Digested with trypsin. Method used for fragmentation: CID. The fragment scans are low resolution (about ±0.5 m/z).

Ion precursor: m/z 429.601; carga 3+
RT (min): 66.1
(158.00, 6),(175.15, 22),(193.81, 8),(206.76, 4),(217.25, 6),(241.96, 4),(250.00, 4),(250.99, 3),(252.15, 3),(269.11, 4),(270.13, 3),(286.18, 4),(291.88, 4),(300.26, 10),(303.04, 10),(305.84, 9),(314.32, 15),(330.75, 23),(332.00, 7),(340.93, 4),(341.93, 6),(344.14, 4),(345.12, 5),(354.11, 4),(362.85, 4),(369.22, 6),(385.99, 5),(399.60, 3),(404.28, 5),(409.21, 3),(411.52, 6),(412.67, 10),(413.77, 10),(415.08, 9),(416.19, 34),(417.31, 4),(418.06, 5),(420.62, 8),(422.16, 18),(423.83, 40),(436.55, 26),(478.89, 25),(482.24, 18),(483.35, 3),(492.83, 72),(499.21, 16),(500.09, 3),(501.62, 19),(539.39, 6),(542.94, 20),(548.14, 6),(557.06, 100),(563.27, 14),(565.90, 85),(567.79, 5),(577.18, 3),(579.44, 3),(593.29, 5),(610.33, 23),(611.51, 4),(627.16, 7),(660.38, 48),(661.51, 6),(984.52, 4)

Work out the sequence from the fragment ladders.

From precursor m/z 429.601 and charge 3+, the neutral mass comes to 1285.781 Da.

y series, read from the C-terminus, beginning at water plus a proton (19.018):
y1 175.15: +156.13 = R
y2 303.04: +127.89 = Q
y3 416.19: +113.15 = L/I
y4 563.27: +147.08 = F
y5 660.38: +97.11 = P
The last y ion falls 626.41 short of MH+, which corresponds to an unresolved gap

Reading the b ions from the N-terminus, with a proton (1.007) as the start:
b2 499.21: +498.20 = possibly L/I + R, after taking off the terminal +229.16 (order not shown)
b 984.52: +485.31 = possibly K(+229.16) + Q (order not shown)
From the last b ion to the whole peptide (MH+, less water): 284.26 = possibly F + H, or H + M(+15.99), or Q + R (order not shown)

From b 499.21, y 660.38 and the neutral mass: 128.21 = Q

That gives <498.20>QPFLQR; these steps do not settle the rest. L = Leu or Ile.

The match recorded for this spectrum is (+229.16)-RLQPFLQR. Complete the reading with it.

498.20: (+229.16)-RL, 498.348 by calculation
Calculated mass 1285.782 Da; observed 1285.781 Da.

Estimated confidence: 99%
Fragment assignments:
m/z 158.00: y1-NH3
m/z 175.15: y1
m/z 193.81: b1++
m/z 303.04: y2
m/z 314.32: b3++
m/z 330.75: y5++
m/z 362.85: b4++
m/z 416.19: y3
m/z 417.31: y3 iso1
m/z 423.83: p-H2O+++
m/z 436.55: b5++
m/z 482.24: b2-NH3
m/z 483.35: b2-NH3 iso1
m/z 492.83: b6++
m/z 499.21: b2
m/z 500.09: b2 iso1
m/z 557.06: b7++
m/z 563.27: y4
m/z 610.33: b3-NH3
m/z 611.51: b3-NH3 iso1
m/z 660.38: y5
m/z 661.51: y5 iso1
m/z 984.52: b6